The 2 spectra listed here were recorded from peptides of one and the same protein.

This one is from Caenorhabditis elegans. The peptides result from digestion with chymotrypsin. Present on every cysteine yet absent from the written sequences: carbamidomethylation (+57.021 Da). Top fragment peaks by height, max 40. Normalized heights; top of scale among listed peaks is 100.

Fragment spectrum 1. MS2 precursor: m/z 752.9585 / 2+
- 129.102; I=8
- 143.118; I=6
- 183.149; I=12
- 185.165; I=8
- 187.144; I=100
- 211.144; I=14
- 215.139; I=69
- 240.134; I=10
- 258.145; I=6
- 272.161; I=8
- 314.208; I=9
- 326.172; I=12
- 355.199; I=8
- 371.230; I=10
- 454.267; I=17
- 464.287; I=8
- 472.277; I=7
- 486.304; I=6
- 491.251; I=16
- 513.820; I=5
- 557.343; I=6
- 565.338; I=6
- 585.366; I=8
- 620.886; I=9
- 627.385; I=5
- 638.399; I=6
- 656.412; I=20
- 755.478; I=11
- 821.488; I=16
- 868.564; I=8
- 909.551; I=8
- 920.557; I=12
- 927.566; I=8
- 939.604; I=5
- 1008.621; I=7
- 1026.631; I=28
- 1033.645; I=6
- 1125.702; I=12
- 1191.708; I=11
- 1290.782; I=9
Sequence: TIVSAIVKQTKAVF (confidence 0.99)
Ion assignments:
| m/z | ion |
|---|---|
| 187.144 | a2 |
| 215.139 | b2 |
| 454.267 | b5-18 |
| 821.488 | y7 |
| 920.557 | y8 |
| 1191.708 | y11 |
| 240.134 | int. VSA-18 |
| 371.230 | int. IVSA |
| 314.208 | b3 |
| 1290.782 | y12 |
| 620.886 | b12^2 |
| 464.287 | y4 |
| 585.366 | b6 |
| 272.161 | int. SAI |
| 472.277 | b5 |
| 486.304 | int. KQTK |
| 1033.645 | y9 |
| 565.338 | y5 |
| 258.145 | int. VSA |

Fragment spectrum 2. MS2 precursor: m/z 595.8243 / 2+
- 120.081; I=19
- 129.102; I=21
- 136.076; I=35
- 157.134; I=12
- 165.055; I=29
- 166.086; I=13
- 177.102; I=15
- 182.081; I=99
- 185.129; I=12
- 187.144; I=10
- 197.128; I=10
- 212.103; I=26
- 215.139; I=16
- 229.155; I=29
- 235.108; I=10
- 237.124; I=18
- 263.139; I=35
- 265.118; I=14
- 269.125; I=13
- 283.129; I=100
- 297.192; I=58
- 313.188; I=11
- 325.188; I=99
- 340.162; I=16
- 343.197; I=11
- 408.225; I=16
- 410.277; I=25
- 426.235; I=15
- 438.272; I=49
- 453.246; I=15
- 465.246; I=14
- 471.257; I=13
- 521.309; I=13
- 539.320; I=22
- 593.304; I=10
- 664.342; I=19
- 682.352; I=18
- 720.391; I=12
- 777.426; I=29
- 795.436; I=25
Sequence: IAQGTPGGLITY (confidence 0.99)
Ion assignments:
| m/z | ion |
|---|---|
| 283.129 | y2 |
| 325.188 | int. PGGL |
| 182.081 | y1 |
| 438.272 | int. PGGLI |
| 136.076 | Y immonium |
| 777.426 | b9-18 |
| 212.103 | int. PGG |
| 795.436 | b9 |
| 539.320 | int. PGGLIT |
| 664.342 | b8-18 |
| 682.352 | b8 |
| 215.139 | int. IT |
| 453.246 | b5-18 |
| 265.118 | y2-18 |
| 471.257 | b5 |
| 185.129 | b2 |
| 157.134 | a2 |
| 720.391 | y7 |
| 313.188 | b3 |
| 187.144 | int. IT-28 |
| 197.128 | int. IT-18 |

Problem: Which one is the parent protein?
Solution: Aspartic protease 1 (asp-1, G5EEI4).

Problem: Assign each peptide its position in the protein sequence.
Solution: IAQGTPGGLITY (221-232), TIVSAIVKQTKAVF (289-302).

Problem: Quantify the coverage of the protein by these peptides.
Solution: 26 of 396 residues covered (7%).